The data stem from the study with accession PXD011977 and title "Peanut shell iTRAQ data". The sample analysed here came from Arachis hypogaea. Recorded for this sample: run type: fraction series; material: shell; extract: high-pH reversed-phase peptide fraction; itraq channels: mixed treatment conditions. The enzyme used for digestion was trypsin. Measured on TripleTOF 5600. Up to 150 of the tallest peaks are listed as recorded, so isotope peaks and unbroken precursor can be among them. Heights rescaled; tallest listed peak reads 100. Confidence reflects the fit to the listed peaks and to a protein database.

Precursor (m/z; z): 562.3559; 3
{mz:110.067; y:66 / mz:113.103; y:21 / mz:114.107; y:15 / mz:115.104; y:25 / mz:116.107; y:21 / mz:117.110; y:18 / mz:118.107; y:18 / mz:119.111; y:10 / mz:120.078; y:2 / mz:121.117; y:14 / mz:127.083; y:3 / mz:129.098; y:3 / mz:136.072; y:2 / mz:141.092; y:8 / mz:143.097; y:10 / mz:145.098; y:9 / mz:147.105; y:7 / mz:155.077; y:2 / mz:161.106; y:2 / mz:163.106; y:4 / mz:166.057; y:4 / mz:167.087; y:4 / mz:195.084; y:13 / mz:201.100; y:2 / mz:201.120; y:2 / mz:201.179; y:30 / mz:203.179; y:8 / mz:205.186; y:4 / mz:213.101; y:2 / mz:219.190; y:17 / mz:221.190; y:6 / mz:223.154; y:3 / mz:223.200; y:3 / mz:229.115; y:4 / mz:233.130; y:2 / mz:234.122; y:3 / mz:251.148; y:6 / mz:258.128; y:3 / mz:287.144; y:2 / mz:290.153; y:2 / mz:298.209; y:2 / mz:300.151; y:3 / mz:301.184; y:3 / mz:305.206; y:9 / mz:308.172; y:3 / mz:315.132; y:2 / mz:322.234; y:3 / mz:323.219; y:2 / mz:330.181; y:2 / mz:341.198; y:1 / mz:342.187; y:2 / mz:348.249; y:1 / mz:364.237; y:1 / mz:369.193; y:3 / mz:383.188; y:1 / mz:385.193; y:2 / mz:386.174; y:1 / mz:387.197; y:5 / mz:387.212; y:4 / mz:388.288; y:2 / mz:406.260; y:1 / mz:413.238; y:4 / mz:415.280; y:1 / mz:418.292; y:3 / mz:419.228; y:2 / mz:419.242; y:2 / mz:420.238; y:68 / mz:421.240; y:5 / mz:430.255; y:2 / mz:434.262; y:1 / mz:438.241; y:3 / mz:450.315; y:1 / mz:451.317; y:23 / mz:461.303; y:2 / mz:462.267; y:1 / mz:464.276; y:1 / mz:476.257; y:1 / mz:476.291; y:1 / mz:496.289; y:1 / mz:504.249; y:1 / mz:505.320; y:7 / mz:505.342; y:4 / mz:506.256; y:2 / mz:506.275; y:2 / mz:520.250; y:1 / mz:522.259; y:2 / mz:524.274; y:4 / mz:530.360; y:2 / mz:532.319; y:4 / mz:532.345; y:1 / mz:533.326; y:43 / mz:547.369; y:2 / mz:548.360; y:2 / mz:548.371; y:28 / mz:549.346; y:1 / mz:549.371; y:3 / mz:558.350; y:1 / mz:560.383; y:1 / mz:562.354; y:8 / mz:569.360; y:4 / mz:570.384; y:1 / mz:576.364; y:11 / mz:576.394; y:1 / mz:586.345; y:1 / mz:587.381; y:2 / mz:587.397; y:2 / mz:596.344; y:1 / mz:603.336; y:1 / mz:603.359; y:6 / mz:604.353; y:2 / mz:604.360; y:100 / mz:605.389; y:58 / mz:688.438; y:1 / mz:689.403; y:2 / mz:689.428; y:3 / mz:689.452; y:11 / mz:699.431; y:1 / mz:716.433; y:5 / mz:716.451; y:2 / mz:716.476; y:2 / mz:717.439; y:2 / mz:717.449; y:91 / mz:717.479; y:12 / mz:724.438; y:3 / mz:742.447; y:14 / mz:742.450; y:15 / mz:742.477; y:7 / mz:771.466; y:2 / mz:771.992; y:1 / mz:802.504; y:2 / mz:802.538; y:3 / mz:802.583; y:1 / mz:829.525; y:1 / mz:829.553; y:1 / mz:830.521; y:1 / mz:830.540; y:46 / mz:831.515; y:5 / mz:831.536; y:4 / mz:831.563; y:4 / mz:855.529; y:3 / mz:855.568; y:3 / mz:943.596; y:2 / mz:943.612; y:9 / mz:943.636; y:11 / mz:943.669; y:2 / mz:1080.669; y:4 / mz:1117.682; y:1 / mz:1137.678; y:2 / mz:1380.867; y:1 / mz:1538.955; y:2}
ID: (+304.21)-DLALIIHGPK(+304.21) (confidence 0.99)
PTMs: an iTRAQ 8-plex tag on the N-terminus and an iTRAQ 8-plex tag on K10
Molecular formula: C64[13C]14H133N19[15N]2O19
Monoisotopic mass: 1684.0497 Da
Error: -2.3 ppm
Intensity explained: 62%
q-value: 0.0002
Protein: Isocitrate dehydrogenase [NADP] (Ahy_A07g032256, A0A444YCA5)
Position in protein: 376-385
Measured neutral mass: 1684.046 Da
Order not fixed by the main ion series: none
Assigned peaks: 451.317 y1, 548.371 y2, 605.389 y3, 742.450 y4, 855.529 y5, 420.238 b1, 533.326 b2, 604.360 b3, 717.449 b4, 830.540 b5, 943.612 b6, 1080.669 b7, 1137.678 b8, 569.360 b8^2, 530.360 y2-H2O, 587.381 y3-H2O, 724.438 y4-H2O, 476.291 y6-NH3^2, 586.345 b3-H2O, 699.431 b4-H2O, 505.320 a2, 576.364 a3, 689.452 a4, 802.538 a5, 562.354 prec^3, 223.154 int. IH-CO, 251.148 int. IH, 308.172 int. IHG, 364.237 int. IIH, 113.103 reporter ion, 114.107 reporter ion, 115.104 reporter ion, 116.107 reporter ion, 117.110 reporter ion, 118.107 reporter ion, 119.111 reporter ion, 121.117 reporter ion, 421.240 b1 isotope, 549.371 y2 isotope, 831.536 b5 isotope